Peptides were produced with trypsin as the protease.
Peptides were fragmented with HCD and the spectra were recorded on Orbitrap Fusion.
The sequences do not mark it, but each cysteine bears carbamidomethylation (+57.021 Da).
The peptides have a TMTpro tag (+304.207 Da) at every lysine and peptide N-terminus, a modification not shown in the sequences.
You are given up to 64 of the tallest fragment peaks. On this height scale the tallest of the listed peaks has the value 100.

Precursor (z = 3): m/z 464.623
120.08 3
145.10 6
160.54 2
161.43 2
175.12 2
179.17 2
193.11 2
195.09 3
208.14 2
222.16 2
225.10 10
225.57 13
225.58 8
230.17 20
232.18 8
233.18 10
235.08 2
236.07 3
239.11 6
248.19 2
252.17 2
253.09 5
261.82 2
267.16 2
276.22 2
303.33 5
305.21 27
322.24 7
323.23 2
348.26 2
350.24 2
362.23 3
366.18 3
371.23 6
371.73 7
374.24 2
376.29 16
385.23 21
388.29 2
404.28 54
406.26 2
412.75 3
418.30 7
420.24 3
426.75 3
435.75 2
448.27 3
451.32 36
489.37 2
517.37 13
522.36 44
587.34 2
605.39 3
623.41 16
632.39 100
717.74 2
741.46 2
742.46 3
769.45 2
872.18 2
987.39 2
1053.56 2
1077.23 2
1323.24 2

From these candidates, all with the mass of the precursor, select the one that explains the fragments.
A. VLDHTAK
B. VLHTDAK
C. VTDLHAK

The answer is A, VLDHTAK. Matches (b and y ions) = 9 for A, 5 for B and 4 for C.

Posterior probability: 98%
Fragment matches: [(225.10, "internal DH-CO"), (239.11, "internal HT"), (253.09, "internal DH"), (305.21, "intact tag"), (366.18, "internal LDH"), (371.73, "y4-H2O++"), (376.29, "a1"), (385.23, "b4++"), (404.28, "b1"), (426.75, "b5-H2O++"), (435.75, "b5++"), (451.32, "y1"), (489.37, "a2"), (517.37, "b2"), (522.36, "y2"), (605.39, "y3-H2O"), (623.41, "y3"), (632.39, "b3"), (741.46, "a4"), (742.46, "y4-H2O"), (769.45, "b4")]